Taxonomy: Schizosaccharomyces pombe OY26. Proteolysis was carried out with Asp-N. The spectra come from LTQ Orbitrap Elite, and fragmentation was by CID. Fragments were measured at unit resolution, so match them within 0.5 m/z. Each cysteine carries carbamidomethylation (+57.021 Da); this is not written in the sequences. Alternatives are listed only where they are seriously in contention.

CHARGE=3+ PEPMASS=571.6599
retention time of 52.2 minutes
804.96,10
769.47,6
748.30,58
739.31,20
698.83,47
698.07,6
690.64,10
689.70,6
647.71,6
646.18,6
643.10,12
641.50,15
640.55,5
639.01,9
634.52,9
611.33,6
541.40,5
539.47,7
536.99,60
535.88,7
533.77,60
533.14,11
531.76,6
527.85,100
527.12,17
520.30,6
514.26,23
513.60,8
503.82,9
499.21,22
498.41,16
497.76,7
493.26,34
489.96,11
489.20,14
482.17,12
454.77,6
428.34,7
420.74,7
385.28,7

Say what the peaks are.
536.99 -> y10^2+; 641.50 -> b6; 769.47 -> b7 +K; 420.74 -> b8^2+ +A; 634.52 -> b12^2+; 698.83 -> b13^2+ +K; 748.30 -> b14^2+ +V; 499.21 -> b14^3+; 804.96 -> b15^2+ +I

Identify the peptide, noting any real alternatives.
1. DLRAGQKAQVAEKVIS [high]

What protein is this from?
Fatty acid synthase subunit alpha (fas2, Q10289), residues 349 to 364.

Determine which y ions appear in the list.
y10.

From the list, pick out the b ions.
b6, b7, b8, b12, b13, b14 and b15.

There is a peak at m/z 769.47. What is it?
Assignment for m/z 769.47: b7, i.e. the first 7 residues (DLRAGQK), charge 1+.